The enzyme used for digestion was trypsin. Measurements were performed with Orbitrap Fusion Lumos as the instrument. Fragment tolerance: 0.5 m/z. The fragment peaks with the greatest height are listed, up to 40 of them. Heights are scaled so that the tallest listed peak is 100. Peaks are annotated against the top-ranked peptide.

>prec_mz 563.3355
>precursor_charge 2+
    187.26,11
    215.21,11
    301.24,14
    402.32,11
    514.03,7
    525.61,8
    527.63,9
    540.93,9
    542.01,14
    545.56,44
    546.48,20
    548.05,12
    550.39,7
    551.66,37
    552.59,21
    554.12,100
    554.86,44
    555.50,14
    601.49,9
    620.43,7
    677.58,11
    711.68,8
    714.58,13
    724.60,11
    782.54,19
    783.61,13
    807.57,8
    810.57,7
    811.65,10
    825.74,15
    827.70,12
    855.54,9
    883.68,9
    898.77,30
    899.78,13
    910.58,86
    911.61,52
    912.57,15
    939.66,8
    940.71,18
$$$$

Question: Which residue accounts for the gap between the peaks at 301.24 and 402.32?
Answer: The two peaks differ by 101.08; this matches threonine (T), residue mass 101.05.

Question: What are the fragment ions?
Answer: 301.24: y3 +PGK, 402.32: y4 +T, 601.49: y6 +QA, 714.58: y7 +L, 827.70: y8 +L, 898.77: y9 +A, 514.03: y10^2 +Q, 525.61: b5, 724.60: b7 +QA, 825.74: b8 +T, 187.26: y2-17, 810.57: y8-17, 807.57: b8-18, 554.12: parent-18^2, 899.78: y9 isotope

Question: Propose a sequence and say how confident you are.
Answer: VQALLQATPGK
Estimated probability: 99%